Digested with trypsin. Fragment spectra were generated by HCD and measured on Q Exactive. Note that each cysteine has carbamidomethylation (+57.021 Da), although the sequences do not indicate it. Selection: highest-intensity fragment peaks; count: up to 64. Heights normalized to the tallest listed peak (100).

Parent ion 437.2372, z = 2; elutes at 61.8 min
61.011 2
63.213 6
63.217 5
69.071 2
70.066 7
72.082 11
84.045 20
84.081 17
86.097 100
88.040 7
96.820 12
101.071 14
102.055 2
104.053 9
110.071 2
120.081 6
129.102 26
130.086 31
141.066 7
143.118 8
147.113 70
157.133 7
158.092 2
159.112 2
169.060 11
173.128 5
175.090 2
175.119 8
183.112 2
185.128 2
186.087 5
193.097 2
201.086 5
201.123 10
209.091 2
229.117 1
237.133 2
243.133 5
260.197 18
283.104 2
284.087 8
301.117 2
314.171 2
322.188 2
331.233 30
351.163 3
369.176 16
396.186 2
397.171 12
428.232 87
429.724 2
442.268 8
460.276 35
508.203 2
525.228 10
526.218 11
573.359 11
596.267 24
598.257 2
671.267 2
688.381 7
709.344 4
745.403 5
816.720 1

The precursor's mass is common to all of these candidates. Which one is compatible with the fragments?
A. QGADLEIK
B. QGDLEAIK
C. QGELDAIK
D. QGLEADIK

B; QGDLEAIK.

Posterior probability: 99%
Annotated peaks: 84.045 imm E-H2O, 84.081 imm K-NH3, 86.097 imm L/I, 88.040 imm D, 101.071 a1, 102.055 imm E, 129.102 y1-H2O, 130.086 y1-NH3, 147.113 y1, 157.133 int. AI-CO, 158.092 a2, 169.060 b2-NH3, 185.128 int. AI, 186.087 b2, 201.086 int. EA, 201.123 int. DL-CO, 229.117 int. DL, 243.133 int. LE, 260.197 y2, 283.104 b3-H2O, 284.087 b3-NH3, 301.117 b3, 314.171 int. LEA, 331.233 y3, 396.186 b4-H2O, 397.171 b4-NH3, 428.232 p-H2O^2, 442.268 y4-H2O, 460.276 y4, 525.228 b5-H2O, 526.218 b5-NH3, 573.359 y5, 596.267 b6-H2O, 688.381 y6, 709.344 b7-H2O, 745.403 y7